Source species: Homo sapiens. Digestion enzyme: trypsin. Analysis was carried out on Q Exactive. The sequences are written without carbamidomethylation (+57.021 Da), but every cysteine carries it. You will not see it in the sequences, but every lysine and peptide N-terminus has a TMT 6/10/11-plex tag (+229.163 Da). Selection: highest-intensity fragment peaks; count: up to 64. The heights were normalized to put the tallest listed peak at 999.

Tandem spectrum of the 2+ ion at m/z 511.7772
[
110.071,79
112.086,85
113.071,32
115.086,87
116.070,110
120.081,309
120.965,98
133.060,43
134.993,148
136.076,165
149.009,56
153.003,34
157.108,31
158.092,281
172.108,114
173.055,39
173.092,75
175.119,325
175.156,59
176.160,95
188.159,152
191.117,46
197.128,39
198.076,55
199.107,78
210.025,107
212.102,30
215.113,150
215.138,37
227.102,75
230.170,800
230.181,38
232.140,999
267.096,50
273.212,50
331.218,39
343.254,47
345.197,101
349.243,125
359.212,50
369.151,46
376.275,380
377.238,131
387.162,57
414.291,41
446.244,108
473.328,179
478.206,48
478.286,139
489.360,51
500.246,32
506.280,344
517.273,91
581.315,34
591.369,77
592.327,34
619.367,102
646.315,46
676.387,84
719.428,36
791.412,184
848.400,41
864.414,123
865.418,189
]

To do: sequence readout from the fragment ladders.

For the precursor at m/z 511.7772 in charge state 2+, the neutral mass is 1021.540 Da.

We read the y series from the C-terminus, starting from water plus a proton (19.018):
y1 175.119: +156.101 = R
y2 232.140: +57.021 = G
y? 517.273: +285.133 = perhaps E + R, or V + W (order unknown)
y? 646.315: +129.042 = E
Whole peptide (MH+) minus the last y ion: 376.23 = F with the terminal +229.16

The b series goes from the N-terminus, and its starting value is a proton (1.007):
b1 377.238: +376.231 = F with the terminal +229.16
b2 506.280: +129.042 = E
b3 619.367: +113.087 = L/I
b4 676.387: +57.020 = G
b5 791.412: +115.025 = D
From the last b ion to the whole peptide (MH+, less water): 213.12 = perhaps G + R, or N + V (order unknown)

Peptide matched to the spectrum: FELGDGR, computed mass 1021.540 Da. Telling L from I takes more than these masses.

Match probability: 99%
Fragment ions: 112.086 imm(R-NH3); 120.081 imm(F); 157.108 y1-H2O; 158.092 y1-NH3; 173.055 int. GD; 175.119 y1; 215.113 y2-NH3; 230.170 intact tag; 232.140 y2; 349.243 a1; 377.238 b1; 387.162 y4-NH3; 478.286 a2; 500.246 y5-NH3; 506.280 b2; 517.273 y5; 591.369 a3; 619.367 b3; 646.315 y6; 676.387 b4; 791.412 b5